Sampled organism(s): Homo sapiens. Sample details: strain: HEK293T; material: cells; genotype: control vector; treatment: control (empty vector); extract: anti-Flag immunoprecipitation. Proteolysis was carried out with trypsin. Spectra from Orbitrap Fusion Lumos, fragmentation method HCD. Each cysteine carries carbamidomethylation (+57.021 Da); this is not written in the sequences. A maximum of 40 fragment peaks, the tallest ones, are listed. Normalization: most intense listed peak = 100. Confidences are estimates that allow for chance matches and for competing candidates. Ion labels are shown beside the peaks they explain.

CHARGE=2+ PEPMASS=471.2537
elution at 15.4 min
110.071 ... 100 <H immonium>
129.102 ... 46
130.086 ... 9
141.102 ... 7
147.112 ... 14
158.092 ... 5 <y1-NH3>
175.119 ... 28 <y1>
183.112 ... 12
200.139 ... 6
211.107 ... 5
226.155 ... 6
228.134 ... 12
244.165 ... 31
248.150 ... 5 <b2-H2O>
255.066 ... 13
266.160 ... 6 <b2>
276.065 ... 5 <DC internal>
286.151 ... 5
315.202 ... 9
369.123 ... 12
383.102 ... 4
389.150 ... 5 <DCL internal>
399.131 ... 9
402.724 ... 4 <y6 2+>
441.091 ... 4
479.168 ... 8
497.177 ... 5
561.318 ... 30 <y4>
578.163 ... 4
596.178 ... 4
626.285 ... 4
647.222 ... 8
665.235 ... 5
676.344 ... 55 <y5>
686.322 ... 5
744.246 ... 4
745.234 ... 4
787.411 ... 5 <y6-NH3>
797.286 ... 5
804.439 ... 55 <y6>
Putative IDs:
1) HKDCLLR - 0.95
Modifications: only the fixed ones; Theoretical neutral mass: 940.4913 Da; Matched intensity: 54%; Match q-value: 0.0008; Neutral mass: 940.493 Da; Stretches of unproven order: C4-L6